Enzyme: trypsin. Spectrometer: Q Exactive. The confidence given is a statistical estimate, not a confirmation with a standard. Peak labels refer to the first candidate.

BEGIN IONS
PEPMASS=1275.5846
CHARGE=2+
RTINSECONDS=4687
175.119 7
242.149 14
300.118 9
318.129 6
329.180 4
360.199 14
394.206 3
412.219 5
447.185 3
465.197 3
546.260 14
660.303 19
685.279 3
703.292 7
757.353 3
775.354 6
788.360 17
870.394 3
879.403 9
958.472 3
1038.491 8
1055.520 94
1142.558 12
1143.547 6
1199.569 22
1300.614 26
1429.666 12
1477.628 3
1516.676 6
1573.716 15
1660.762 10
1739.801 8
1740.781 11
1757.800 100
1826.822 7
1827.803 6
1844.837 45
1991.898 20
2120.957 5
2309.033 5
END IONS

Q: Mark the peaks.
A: y1 +R (175.119); y3 +GQ (360.199); y5 +GE (546.260); y6 +N (660.303); y7 +Q (788.360); y9 +GL (958.472); y10 +P (1055.520); y11 +S (1142.558); y12 +G (1199.569); y13 +T (1300.614); y14 +E (1429.666); y15 +S (1516.676); y16 +G (1573.716); y17 +S (1660.762); y18 +P (1757.800); y18^2 (879.403); y19 +S (1844.837); y20 +F (1991.898); y21 +E (2120.957); y23 +ST (2309.033); b2 +LQ (242.149); b3 +S (329.180); y10-NH3 (1038.491); y18-H2O (1739.801); y18-NH3 (1740.781); y18-H2O^2 (870.394); y19-H2O (1826.822); y19-NH3 (1827.803); b4-H2O (412.219); b7-H2O (775.354); b15-H2O (1477.628); STE-H2O internal (300.118); STE internal (318.129); STEF internal (465.197)

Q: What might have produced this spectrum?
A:
- LQSTEFSPSGSETGSPGLQNGEGQR (confident)

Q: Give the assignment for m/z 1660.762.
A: m/z 1660.762 is assigned as y17, that is, the last 17 residues (SGSETGSPGLQNGEGQR), charge 1+.